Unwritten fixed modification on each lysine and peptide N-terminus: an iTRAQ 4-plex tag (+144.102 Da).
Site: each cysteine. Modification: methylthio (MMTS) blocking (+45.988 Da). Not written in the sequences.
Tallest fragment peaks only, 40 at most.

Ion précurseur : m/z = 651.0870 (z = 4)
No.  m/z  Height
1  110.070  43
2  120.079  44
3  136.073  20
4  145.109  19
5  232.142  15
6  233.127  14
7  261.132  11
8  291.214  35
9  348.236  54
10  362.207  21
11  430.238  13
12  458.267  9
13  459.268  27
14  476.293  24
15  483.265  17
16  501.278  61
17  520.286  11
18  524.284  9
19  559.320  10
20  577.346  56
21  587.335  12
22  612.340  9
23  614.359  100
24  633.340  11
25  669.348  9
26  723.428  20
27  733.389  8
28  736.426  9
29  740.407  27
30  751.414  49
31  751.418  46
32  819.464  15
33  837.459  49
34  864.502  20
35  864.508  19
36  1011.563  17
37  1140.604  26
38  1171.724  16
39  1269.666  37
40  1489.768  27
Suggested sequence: SPTALHIFEEYGFQPYTQGK
Estimated probability: 0.99
Not ruled out: none found
Modifications: only the fixed ones | Molecular formula: C116[13C]6H177N27[15N]2O34 | Error: +1.3 ppm | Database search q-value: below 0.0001 | Source protein: ABC transporter substrate-binding protein (DN052_12975, A0A2W1KD37) | Taxon: Acidithiobacillus ferrooxidans | Observed mass: 2600.319 Da
Peak annotations:
* 110.07 = Imm-H
* 120.08 = Imm-F
* 136.07 = Imm-Y
* 145.11 = whole tag
* 232.14 = b1
* 291.21 = y1
* 348.24 = y2
* 430.24 = b3
* 459.27 = y3-17
* 476.29 = y3
* 483.27 = y7^2
* 501.28 = b4
* 520.29 = internal-PTALH
* 577.35 = y4
* 614.36 = b5
* 723.43 = a6
* 740.41 = y5
* 751.42 = b6
* 819.46 = y6-18
* 837.46 = y6
* 864.51 = b7
* 1011.56 = b8
* 1140.60 = b9
* 1269.67 = b10
* 1489.77 = b12

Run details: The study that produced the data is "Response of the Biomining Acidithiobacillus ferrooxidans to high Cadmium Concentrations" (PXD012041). The origin of the sample is Acidithiobacillus ferrooxidans ATCC 53993. The sample: strain: ATCC 53993; material: cells; itraq mix: control (114), adapted to 100 mM CdSO4 (115), 60 min shock in 75 mM CdSO4 (116). Proteins were cut into peptides with trypsin. What were the spectra measured on? TripleTOF 5600.